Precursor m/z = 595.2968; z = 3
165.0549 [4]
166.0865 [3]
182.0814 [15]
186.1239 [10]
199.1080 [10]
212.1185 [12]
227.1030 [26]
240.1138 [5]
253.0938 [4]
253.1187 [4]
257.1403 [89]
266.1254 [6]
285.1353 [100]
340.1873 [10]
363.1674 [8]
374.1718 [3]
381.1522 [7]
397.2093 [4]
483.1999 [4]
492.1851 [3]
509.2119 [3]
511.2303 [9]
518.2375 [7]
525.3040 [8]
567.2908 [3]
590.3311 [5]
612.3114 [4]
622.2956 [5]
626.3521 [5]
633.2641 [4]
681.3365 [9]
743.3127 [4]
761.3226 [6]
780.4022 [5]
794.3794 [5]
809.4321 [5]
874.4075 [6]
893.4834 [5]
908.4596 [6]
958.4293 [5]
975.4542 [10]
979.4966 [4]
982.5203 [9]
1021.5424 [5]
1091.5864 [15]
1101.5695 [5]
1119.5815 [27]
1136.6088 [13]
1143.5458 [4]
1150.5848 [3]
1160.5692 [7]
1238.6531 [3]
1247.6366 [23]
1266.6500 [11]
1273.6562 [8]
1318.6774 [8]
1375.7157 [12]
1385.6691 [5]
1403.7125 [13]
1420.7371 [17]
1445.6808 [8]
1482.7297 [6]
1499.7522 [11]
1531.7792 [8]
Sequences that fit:
1) HFPELGKTIQDHQAY | almost certain
Elemental formula: C81H118N22O24; Precursor error: -0.2 ppm; Matched intensity: 68%; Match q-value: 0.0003; From protein: Nop domain-containing protein (nol-58, O45012); Protein positions: 188-202; Taxon: Caenorhabditis elegans; Measured neutral mass: 1782.869 Da; Order taken from the database: H1-F2, P3-E4
Peak identities: 285.1353 -> b_2; 257.1403 -> a_2; 227.1030 -> internal PE; 182.0814 -> y_1; 1403.7125 -> b_12; 1375.7157 -> a_12; 1499.7522 -> y_13; 1266.6500 -> b_11; 186.1239 -> internal GK; 199.1080 -> internal PE-CO; 340.1873 -> internal PEL; 975.4542 -> y_8; 681.3365 -> b_6; 511.2303 -> b_4; 1531.7792 -> b_13; 1273.6562 -> y_11; 525.3040 -> internal PELGK; 363.1674 -> y_3-H2O; 1160.5692 -> y_10; 518.2375 -> y_4; 381.1522 -> internal QDH; 874.4075 -> y_7; 266.1254 -> internal HQ; 1482.7297 -> y_13-NH3; 761.3226 -> y_6; 958.4293 -> y_8-NH3; 809.4321 -> b_7; 626.3521 -> internal PELGKT; 253.1187 -> y_2; 743.3127 -> y_6-H2O; 633.2641 -> y_5; 397.2093 -> internal PELG; 253.0938 -> internal DH; 1143.5458 -> y_10-NH3; 374.1718 -> internal FPE; 1238.6531 -> a_11; 509.2119 -> internal QDHQ

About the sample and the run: Species of origin: Caenorhabditis elegans. Meiotic nuclei isolated from young adults; anti-HA immunoprecipitation of SYP-4::HA, SDS-PAGE, in-gel trypsin or chymotrypsin digestion; nanoLC C18 (HSS T3) coupled to Orbitrap Fusion Lumos, positive mode, data-dependent MS/MS; Mascot search with phospho (STY). The sample: strain: syp-4::ha(ie29); gfp::cosa-1(meIs8); genotype: HA-tagged SYP-4, GFP-tagged COSA-1; material: meiotic nuclei from germline; time: young adult (48 hours after L1); medium: peptone-enriched nematode growth medium with E. coli OP50; treatment: bait: anti-HA antibody (SYP-4::HA); extract: anti-HA immunoprecipitation, in-gel digestion. Proteins were cut into peptides with chymotrypsin.